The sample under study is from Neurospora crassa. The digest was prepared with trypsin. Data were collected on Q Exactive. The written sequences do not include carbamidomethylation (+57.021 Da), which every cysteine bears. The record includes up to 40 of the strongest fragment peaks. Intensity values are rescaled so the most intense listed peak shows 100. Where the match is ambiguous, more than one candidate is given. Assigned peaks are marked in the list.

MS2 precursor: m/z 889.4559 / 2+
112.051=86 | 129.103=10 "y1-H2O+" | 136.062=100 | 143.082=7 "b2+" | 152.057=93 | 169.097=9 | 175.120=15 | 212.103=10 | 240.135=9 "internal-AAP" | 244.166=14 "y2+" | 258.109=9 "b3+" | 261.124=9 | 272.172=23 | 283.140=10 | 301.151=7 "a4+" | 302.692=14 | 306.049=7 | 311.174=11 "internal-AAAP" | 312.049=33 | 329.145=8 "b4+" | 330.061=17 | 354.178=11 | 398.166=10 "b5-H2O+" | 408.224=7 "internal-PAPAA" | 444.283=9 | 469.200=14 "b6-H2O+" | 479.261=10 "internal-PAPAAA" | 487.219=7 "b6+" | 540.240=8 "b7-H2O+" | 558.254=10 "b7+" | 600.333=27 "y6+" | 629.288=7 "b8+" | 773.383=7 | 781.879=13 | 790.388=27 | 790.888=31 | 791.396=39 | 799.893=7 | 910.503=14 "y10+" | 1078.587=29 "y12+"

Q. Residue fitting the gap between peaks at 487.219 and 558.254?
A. Spacing 71.035 -> alanine (A), residue mass 71.037.

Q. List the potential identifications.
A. AADASAAAAPAPAAAPTSAPK (0.99)

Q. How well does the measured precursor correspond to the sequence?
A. Expected m/z 889.4576; deviation -1.9 ppm.

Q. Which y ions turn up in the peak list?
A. y2, y6, y10 and y12.

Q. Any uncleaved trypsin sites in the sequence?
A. None.